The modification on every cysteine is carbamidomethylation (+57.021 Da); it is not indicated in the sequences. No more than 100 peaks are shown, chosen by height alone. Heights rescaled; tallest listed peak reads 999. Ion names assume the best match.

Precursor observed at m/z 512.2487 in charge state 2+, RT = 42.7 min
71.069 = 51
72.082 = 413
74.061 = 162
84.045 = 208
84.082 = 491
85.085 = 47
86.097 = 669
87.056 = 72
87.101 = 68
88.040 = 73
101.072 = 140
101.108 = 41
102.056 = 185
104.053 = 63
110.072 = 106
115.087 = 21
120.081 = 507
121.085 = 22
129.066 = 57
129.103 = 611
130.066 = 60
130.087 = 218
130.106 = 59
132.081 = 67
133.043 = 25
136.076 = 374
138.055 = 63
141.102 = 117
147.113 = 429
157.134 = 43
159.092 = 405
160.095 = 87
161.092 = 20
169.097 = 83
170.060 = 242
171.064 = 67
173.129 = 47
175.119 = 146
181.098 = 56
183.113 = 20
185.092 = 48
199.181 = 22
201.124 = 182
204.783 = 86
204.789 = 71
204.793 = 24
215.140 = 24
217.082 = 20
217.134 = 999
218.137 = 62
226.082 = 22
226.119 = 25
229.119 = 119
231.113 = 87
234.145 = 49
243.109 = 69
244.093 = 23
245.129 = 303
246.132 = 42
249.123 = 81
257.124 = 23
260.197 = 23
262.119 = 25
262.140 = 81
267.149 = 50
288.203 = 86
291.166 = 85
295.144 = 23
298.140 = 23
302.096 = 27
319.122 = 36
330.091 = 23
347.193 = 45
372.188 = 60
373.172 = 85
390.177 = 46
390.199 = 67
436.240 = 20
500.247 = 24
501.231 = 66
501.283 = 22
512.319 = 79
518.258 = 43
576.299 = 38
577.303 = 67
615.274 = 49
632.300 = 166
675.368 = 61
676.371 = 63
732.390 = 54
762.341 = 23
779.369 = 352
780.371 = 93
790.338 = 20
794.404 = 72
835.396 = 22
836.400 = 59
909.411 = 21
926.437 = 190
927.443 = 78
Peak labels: y1+ = 147.113, y2+ = 262.140, y3+ = 390.199, y4+ = 518.258, y5+ = 632.300, y6+ = 779.369, y7+ = 926.437, b2+ = 245.129, y1-H2O+ = 129.103, y1-NH3+ = 130.087, y3-H2O+ = 372.188, y3-NH3+ = 373.172, y4-H2O+ = 500.247, y4-NH3+ = 501.231, y5-NH3+ = 615.274, y6-NH3+ = 762.341, y7-NH3+ = 909.411, a2+ = 217.134, internal-FNQ = 390.177, imm Q-NH3 = 84.045, imm K-NH3 = 84.082, imm N = 87.056, imm D = 88.040, imm Q = 101.072, imm K = 101.108, imm F = 120.081, imm K-NH3 13C = 85.085, imm F 13C = 121.085, y1-H2O+ 13C = 130.106, a2+ 13C = 218.137, b2+ 13C = 246.132, y6+ 13C = 780.371, y7+ 13C = 927.443
Match: PFFNQQDK
ID confidence: 0.99
Modifications: none; Chemical formula: C47H66N12O14; Precursor mass error: +0.7 ppm; Bond coverage: 7 of 7; Neutral mass: 1022.483 Da; Order not fixed by the main ion series: none

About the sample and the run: Digestion protease: trypsin. For these measurements the instrument was Q Exactive.